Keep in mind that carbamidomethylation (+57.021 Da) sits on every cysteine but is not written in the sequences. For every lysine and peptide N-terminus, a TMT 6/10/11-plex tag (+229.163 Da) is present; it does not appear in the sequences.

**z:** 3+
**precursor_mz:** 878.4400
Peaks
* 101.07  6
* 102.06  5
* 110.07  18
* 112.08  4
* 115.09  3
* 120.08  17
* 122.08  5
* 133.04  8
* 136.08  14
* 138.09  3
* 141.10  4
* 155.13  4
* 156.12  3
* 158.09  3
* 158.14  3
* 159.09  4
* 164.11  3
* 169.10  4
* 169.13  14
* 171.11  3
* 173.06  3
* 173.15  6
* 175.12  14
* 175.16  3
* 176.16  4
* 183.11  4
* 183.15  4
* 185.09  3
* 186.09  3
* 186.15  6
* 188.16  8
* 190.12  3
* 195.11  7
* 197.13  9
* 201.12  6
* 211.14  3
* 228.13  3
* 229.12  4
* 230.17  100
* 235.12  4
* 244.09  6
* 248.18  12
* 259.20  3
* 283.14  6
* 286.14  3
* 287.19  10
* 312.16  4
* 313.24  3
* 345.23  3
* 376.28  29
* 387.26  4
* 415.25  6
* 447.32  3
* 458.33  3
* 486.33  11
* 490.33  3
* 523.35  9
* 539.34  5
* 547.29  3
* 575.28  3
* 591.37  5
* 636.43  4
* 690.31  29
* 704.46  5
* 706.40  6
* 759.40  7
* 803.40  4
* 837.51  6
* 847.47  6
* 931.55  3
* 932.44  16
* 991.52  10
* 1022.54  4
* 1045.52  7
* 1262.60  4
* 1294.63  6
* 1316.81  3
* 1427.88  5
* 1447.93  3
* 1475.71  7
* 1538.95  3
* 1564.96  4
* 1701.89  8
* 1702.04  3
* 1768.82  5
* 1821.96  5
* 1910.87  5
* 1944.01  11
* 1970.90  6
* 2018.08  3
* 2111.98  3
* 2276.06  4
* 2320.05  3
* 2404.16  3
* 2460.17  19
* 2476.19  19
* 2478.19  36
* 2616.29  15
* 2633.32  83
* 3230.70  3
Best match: GQCDLELINVCNENSLFK plus a sodium ion in place of a proton (+21.982 Da), site not determined [very likely]
Species: Homo sapiens
Annotated peaks: y1 at 376.28, y2 at 523.35, y3 at 636.43, y5 at 837.51, y8 at 1262.60, y10 at 1475.71, y12 at 1701.89, y14 at 1944.01, b1 at 287.19, b2 at 415.25, b3 at 575.28, b4 at 690.31, b5 at 803.40, b6 at 932.44, b7 at 1045.52, b14 at 1910.87, a1 at 259.20, a2 at 387.26, a3 at 547.29, p at 2633.32, imm Q at 101.07, imm E at 102.06, imm F at 120.08, imm C(cam) at 133.04, intact tag at 230.17

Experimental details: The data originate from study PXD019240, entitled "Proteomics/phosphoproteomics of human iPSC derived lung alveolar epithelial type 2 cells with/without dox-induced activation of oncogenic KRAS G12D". Source species: Homo sapiens. Experimental condition: strain: iPSC line with NKX2-1 GFP and SFTPC tdTomato reporters; material: iPSC-derived alveolar epithelial type 2 cells; genotype: doxycycline-inducible KRAS G12D in AAVS1; extract: whole proteome; tmt mix: doxycycline vs vehicle. Proteins were digested with trypsin. The spectra were recorded on Q Exactive HF-X. Fragment m/z values are singly charged equivalents where a charge could be assigned, and as recorded otherwise.